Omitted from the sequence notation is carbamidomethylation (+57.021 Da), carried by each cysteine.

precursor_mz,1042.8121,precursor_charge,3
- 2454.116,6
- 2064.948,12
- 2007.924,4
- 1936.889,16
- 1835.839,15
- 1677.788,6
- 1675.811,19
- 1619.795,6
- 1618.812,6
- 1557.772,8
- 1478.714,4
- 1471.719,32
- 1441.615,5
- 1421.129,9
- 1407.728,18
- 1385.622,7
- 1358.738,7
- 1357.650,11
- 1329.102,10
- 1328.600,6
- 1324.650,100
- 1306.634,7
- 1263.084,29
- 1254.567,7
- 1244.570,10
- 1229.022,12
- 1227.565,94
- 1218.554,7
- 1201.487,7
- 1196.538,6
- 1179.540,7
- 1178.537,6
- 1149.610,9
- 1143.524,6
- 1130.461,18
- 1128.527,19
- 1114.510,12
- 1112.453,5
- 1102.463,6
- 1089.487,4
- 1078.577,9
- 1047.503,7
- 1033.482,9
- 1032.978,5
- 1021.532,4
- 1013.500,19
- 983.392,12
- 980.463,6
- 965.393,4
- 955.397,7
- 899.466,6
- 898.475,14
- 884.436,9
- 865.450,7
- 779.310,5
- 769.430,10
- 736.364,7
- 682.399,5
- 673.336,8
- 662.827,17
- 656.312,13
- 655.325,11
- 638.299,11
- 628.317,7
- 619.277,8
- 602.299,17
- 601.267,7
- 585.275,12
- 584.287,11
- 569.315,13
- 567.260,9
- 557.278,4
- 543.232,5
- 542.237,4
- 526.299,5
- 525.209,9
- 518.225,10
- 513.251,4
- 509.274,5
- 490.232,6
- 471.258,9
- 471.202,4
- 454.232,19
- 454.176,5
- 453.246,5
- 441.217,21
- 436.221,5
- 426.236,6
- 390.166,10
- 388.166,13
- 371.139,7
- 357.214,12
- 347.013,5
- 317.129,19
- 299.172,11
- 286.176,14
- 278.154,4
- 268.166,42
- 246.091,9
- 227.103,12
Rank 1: ATIANMAPEYGATCGFFPVDDESLKYMK
Chance of being right: 99%
Error: -1.3 ppm
Matched intensity: 70%
Bond coverage: 21 of 27
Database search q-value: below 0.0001
Source protein: Aconitate hydratase A (acnA, P63433)
Location: 301-328
Fragment ions:
227.10 internal PE
246.09 internal NM
268.17 b3-H2O
278.15 y2
286.18 b3
299.17 internal IAN
317.13 internal ANM
357.21 b4
388.17 internal ANMA
390.17 internal PEY
441.22 y3
453.25 b5-H2O
454.23 b5-NH3
471.26 b5
518.23 internal PEYGA
569.32 y4
584.29 b6-H2O
585.28 b6-NH3
602.30 b6
619.28 internal PEYGAT
655.33 b7-H2O
656.31 b7-NH3
662.83 y11 2+
673.34 b7
682.40 y5
736.36 y12 2+
769.43 y6
898.48 y7
1013.50 y8
1032.98 y18 2+
1033.48 y18 2+ M+1
1114.51 y19 2+
1128.53 y9
1218.55 y21-H2O 2+
1227.57 y21 2+
1254.57 y22-NH3 2+
1263.08 y22 2+
1306.63 y11-H2O
1324.65 y11
1328.60 y23 2+
1329.10 y23 2+ M+1
1385.62 y24 2+
1421.13 y25 2+
1471.72 y12
1675.81 y14
1835.84 y15
1936.89 y16
2007.92 y17
2064.95 y18
2454.12 y21

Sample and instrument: Source organism: Staphylococcus aureus. Cytoplasmic protein extracts from cells grown 6 h, trypsin digestion, label-free spectral count nanoLC-MS/MS (TripleTOF 5600 or Q Exactive), in triplicate. Experimental condition: material: cytoplasmic proteins; method: label-free nanoLC-MS/MS. The protease here was trypsin.